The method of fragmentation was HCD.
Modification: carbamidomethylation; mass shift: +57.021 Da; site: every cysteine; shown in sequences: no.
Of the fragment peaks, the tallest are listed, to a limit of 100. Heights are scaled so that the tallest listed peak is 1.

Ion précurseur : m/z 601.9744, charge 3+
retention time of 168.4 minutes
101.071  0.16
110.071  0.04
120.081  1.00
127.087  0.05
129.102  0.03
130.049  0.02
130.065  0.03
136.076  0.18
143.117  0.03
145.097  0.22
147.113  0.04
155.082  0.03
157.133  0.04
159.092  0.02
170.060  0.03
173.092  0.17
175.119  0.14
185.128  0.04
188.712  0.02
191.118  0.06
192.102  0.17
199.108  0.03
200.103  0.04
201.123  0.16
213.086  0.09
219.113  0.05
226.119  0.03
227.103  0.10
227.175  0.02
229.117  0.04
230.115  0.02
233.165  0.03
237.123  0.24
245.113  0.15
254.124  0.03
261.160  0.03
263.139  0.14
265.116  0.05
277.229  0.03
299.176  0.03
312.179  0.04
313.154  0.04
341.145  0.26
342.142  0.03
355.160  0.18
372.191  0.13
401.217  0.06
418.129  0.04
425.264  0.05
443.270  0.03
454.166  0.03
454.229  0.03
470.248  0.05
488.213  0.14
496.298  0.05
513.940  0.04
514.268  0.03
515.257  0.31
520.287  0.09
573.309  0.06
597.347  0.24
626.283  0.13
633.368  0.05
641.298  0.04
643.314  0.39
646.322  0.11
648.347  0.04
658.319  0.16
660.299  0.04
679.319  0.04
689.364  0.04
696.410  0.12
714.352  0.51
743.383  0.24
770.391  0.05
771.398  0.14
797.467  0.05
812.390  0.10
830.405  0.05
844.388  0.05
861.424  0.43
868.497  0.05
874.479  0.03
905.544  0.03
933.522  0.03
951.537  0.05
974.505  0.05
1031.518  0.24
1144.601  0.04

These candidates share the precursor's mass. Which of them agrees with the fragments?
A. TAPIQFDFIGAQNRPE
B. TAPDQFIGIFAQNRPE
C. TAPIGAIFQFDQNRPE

Answer: B

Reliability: 99%
Ions assigned: 245.113: y2 | 401.217: y3 | 515.257: y4 | 643.314: y5 | 714.352: y6 | 861.424: y7 | 974.505: y8 | 1031.518: y9 | 1144.601: y10 | 173.092: b2 | 660.299: b6 | 830.405: b8 | 130.049: y1-18 | 227.103: y2-18 | 192.102: y3-18(2+) | 626.283: y5-17 | 313.154: y5-18(2+) | 844.388: y7-17 | 155.082: b2-18 | 812.390: b8-18 | 771.398: b14-18(2+) | 145.097: a2 | 191.118: int(FA-28) | 200.103: int(AQ) | 213.086: int(PD) | 219.113: int(FA) | 233.165: int(FI-28) | 261.160: int(FI) | 341.145: int(PDQ) | 470.248: int(AQNR) | 488.213: int(PDQF) | 658.319: int(PDQFIG) | 101.071: immonium Q | 120.081: immonium F